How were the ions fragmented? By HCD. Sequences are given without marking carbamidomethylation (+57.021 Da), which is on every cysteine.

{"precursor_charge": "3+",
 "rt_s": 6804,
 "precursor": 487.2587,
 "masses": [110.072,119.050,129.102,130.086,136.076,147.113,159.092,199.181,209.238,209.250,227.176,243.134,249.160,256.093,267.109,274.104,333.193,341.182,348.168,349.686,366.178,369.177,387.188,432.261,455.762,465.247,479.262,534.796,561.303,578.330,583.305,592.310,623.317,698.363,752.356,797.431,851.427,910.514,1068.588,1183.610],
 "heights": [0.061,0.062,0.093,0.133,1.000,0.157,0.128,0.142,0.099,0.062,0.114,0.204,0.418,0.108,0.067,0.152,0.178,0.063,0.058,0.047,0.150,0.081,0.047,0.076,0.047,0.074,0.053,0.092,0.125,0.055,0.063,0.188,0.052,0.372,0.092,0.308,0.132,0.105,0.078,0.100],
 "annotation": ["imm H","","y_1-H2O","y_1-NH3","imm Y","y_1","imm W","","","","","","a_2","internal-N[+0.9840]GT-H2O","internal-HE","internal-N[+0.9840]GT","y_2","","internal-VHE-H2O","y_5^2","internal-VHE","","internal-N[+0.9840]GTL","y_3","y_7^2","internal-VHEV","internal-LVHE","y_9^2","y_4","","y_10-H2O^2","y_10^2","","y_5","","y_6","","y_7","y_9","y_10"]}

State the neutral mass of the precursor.
Neutral mass: 1458.754 Da; formula: (m/z − 1.00728) × 3.

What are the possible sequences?
IYN[+0.9840]GTLVHEVWK, probability 0.99

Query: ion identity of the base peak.
m/z 136.076, ion imm Y, the immonium ion of tyrosine.

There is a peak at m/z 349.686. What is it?
The peak at m/z 349.686 comes from y_5^2, that is, the last 5 residues (HEVWK), charge 2+.

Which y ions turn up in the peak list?
y1, y2, y3, y4, y5, y6, y7, y9 and y10.